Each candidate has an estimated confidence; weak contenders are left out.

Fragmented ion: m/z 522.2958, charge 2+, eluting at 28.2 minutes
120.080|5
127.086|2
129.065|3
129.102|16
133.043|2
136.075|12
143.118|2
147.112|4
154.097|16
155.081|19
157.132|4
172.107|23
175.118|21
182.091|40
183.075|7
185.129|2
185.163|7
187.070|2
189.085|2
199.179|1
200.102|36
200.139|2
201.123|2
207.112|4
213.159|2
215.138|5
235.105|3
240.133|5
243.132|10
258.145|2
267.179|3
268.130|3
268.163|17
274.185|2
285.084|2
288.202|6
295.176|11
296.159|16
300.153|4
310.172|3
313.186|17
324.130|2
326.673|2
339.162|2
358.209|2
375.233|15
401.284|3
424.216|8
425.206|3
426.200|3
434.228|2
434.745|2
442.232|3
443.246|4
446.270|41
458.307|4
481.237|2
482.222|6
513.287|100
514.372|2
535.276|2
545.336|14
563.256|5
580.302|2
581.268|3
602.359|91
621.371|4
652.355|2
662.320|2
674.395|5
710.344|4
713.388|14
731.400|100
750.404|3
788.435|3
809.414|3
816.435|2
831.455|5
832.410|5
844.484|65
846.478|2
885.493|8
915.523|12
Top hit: QAIEGVASIR 0.99
Calculated mass: 1042.5771 Da
Matched intensity: 76%
Protein match: Spliceosome associated factor 3, U4/U6 recycling protein (sart-3, Q17430)
Location: 611-620
Protein's organism: Caenorhabditis elegans
Residues whose order the peaks leave open: none
Peak assignments:
- 513.287: parent-H2O^2
- 731.400: y7
- 602.359: y6
- 844.484: y8
- 446.270: y4
- 182.091: b2-H2O
- 200.102: b2
- 172.107: a2
- 175.118: y1
- 313.186: b3
- 296.159: b3-NH3
- 375.233: y3
- 713.388: y7-H2O
- 545.336: y5
- 915.523: y9
- 295.176: b3-H2O
- 243.132: internal IE
- 424.216: b4-H2O
- 183.075: b2-NH3
- 288.202: y2
- 482.222: b5-NH3
- 215.138: internal IE-CO
- 240.133: internal VAS-H2O
- 300.153: internal IEG
- 157.132: internal AI-CO
- 442.232: b4
- 358.209: y3-NH3
- 481.237: b5-H2O
- 185.129: internal AI
- 187.070: internal EG
- 580.302: b6-H2O
- 258.145: internal VAS
- 201.123: internal SI

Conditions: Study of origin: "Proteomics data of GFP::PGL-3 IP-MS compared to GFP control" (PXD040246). The sample was prepared from Caenorhabditis elegans. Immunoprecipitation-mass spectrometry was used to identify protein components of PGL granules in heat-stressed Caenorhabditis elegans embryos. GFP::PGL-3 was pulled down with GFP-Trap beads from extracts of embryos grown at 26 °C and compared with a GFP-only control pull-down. The sample: material: embryos; treatment: heat stress (26 °C); extract: GFP-Trap immunoprecipitation. The enzyme used for digestion was trypsin. The mass spectrometer used was Orbitrap Exploris 480, with HCD as the fragmentation method.